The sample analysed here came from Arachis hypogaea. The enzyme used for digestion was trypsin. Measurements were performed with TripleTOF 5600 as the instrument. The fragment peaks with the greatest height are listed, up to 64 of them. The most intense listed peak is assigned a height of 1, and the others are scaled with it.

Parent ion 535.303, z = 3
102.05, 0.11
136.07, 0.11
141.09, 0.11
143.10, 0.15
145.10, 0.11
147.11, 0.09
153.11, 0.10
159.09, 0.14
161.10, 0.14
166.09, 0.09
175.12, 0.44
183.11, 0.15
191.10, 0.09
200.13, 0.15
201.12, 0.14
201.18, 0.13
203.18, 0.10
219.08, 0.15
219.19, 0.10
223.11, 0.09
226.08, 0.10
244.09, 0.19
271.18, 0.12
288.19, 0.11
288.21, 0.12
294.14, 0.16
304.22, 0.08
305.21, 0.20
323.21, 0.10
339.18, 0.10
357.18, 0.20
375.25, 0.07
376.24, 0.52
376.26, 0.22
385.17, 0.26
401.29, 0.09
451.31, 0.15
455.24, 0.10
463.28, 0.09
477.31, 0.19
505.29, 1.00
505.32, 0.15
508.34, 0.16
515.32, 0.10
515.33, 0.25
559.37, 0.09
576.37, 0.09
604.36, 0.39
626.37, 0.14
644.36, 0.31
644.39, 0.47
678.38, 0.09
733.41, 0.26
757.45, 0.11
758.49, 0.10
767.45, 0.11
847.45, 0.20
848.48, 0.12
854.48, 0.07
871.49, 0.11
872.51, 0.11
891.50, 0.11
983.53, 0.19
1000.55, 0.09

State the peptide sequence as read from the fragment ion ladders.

Precursor m/z 535.303, charge 3+, neutral mass 1602.887 Da.

y-ion series, C-terminus onward, starting at 19.018 (water plus a proton):
y1 175.12: +156.10 = R
y2 288.21: +113.09 = L/I
y3 401.29: +113.08 = L/I
y4 515.33: +114.04 = N
y6 757.45: +242.12 = a gap that fits E + L/I, or N + Q (order open)
y7 871.49: +114.04 = N
y8 1000.55: +129.06 = E
Delta mass, final y ion to intact peptide (MH+): 603.34 = unidentified residues

b ions: N-terminus first, starting mass one proton (1.007):
b2 505.29: +504.28 = a gap that fits A + E, after taking off the terminal +304.21 (order open)
b3 604.36: +99.07 = V
b4 733.41: +129.05 = E
b5 847.45: +114.04 = N

Result: <504.28>VEN<242.12>NLLR, incomplete where a mass is shown. L stands for leucine or isoleucine, which have the same mass.

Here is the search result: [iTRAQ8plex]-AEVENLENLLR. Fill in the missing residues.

504.28: [iTRAQ8plex]-AE, 504.285 by calculation
242.12: LE, 242.127 by calculation
Whole peptide: calculated 1602.888 Da, measured 1602.887.

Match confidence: 0.99
Annotated peaks: 175.12 is y1, 271.18 is y2-17, 288.21 is y2, 305.21 is intact tag, 401.29 is y3, 505.29 is b2, 515.33 is y4, 576.37 is a3, 604.36 is b3, 626.37 is y5-18, 733.41 is b4, 757.45 is y6, 847.45 is b5, 854.48 is y7-17, 871.49 is y7, 983.53 is y8-17, 1000.55 is y8